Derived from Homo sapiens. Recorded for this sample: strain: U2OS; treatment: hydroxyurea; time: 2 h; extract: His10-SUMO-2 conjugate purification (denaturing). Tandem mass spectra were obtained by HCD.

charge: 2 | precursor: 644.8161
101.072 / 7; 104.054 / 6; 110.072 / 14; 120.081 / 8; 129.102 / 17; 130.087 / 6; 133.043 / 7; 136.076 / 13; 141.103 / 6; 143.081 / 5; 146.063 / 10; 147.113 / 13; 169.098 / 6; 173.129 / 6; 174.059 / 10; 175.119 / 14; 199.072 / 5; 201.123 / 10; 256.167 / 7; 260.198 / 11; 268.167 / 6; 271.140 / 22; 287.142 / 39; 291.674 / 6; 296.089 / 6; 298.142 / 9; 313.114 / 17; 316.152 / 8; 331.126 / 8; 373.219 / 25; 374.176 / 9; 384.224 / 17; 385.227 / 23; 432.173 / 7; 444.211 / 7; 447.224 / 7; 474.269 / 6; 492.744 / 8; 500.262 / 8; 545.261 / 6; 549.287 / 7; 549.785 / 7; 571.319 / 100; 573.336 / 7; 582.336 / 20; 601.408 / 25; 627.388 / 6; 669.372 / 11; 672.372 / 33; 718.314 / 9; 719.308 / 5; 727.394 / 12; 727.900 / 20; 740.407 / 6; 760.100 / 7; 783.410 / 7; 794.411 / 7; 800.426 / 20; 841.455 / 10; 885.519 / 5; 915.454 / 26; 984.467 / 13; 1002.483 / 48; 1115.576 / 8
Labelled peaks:
175.12 → y1 +R
373.22 → y3 +PT
474.27 → y4 +T
571.32 → y5 +P
672.37 → y6 +T
800.43 → y7 +Q
915.45 → y8 +D
1002.48 → y9 +S
1115.58 → y10 +L
174.06 → b1 +[Acetyl]-M
287.14 → b2 +L
374.18 → b3 +S
718.31 → b6 +DQT
783.41 → y7-17
984.47 → y9-18
492.74 → y9-18(2+)
549.29 → y10-18(2+)
549.79 → y10-17(2+)
146.06 → a1
173.13 → int(LS-28)
201.12 → int(LS)
298.14 → int(LSD-18)
313.11 → int(SDQ-18)
316.15 → int(LSD)
331.13 → int(SDQ)
432.17 → int(SDQT)
444.21 → int(LSDQ)
101.07 → Q immonium
104.05 → M immonium
Leading candidate: [Acetyl]-MLSDQTPTPTR (prob. 99%)
Molecular formula: C53H89N15O20S
Calculated monoisotopic mass: 1287.6129 Da
Error: +3.7 ppm
Bond coverage: 9 of 10
From protein: Cyclic AMP-responsive element-binding protein 5 (CREB5, Q02930)
Position in protein: 54-64
Taxon: Homo sapiens
Precursor neutral mass: 1287.618 Da
Order not shown by the fragments: P9-T10
Probable second peptide in the scan: APVASPAALGSTATASPAAPAR (3+, m/z 645.68): b2 169.10, b3 268.17, y6 582.34, y7 669.37, y8 740.41, y9 841.46